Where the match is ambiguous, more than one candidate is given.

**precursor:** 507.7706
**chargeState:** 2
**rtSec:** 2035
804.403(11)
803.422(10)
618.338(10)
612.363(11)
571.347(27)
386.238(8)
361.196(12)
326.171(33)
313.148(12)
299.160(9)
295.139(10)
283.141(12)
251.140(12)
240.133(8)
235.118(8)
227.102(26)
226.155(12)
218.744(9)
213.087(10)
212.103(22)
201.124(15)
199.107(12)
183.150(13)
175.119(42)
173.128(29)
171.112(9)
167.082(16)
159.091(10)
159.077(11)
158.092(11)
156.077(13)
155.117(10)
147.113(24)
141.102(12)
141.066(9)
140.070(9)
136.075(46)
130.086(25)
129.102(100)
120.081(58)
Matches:
* PNTMPEVVK (confidence 0.98)
Monoisotopic mass: 1013.5216 Da
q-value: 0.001
Peptide ends: one end was not made by the enzyme
Order not fixed by the main ion series: P1-N2, P5-V8
What each peak is: y1 (147.113), y5 (571.347), y7 (803.422), b2 (212.103), b3 (313.148), y1-H2O (129.102), y1-NH3 (130.086), b3-H2O (295.139)

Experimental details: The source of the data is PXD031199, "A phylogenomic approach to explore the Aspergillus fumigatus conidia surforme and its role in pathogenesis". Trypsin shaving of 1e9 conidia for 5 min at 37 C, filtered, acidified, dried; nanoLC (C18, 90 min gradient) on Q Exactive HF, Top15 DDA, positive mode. Enzyme: trypsin. Data acquired on Q Exactive HF.